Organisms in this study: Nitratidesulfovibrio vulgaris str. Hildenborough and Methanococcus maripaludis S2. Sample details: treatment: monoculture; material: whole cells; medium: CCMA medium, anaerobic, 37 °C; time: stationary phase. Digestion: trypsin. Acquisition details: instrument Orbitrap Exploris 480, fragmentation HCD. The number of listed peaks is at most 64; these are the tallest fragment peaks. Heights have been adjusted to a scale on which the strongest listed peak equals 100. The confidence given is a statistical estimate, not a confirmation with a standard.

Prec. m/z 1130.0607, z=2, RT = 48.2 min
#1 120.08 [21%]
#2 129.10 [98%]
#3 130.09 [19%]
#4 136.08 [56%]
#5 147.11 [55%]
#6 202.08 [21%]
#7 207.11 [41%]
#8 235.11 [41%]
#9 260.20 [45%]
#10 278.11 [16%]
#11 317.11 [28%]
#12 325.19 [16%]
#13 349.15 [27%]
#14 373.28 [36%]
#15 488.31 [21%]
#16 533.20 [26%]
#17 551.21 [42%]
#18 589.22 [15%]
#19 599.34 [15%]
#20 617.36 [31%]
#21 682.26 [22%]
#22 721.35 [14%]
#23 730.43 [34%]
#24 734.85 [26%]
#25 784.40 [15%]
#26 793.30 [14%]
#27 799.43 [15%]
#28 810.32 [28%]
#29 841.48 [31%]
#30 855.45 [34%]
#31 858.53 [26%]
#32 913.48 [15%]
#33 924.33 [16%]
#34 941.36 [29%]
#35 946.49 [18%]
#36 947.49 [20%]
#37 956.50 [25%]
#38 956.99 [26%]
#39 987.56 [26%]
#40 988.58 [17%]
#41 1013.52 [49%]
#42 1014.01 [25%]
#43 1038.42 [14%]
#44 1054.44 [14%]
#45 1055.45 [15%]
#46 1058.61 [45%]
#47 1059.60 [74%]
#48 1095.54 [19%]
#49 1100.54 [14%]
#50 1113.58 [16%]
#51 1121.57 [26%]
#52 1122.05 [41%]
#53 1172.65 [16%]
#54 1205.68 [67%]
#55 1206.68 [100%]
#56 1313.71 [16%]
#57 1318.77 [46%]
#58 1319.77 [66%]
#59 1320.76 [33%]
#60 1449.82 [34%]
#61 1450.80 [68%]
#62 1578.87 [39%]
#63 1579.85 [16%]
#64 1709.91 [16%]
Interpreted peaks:
- imm(F), 120.08
- y1-H2O, 129.10
- y1-NH3, 130.09
- imm(Y), 136.08
- y1, 147.11
- internal NS, 202.08
- a2, 207.11
- b2, 235.11
- y2, 260.20
- internal YN, 278.11
- internal NSD, 317.11
- b3, 349.15
- y3, 373.28
- y4, 488.31
- b5-H2O, 533.20
- b5, 551.21
- y5-H2O, 599.34
- y5, 617.36
- b6, 682.26
- y6, 730.43
- b7-NH3, 793.30
- b7, 810.32
- y7, 858.53
- b8-NH3, 924.33
- b8, 941.36
- y16-NH3^2, 947.49
- y8, 987.56
- b9, 1054.44
- b9 M+1, 1055.45
- y9, 1058.61
- y10, 1205.68
- y10 M+1, 1206.68
- y11, 1318.77
- y11 M+1, 1319.77
- y12, 1449.82
Rank 1: AYNSDMQMLFAEKIEDLIK, probability 99%
Precursor error: +4.7 ppm
Explained intensity: 62%
Protein: DNA repair and recombination protein RadA (radA, P0CW59)
Species: Methanococcus maripaludis
Precursor neutral mass: 2258.107 Da
Stretches of unproven order: A1-Y2, S4-D5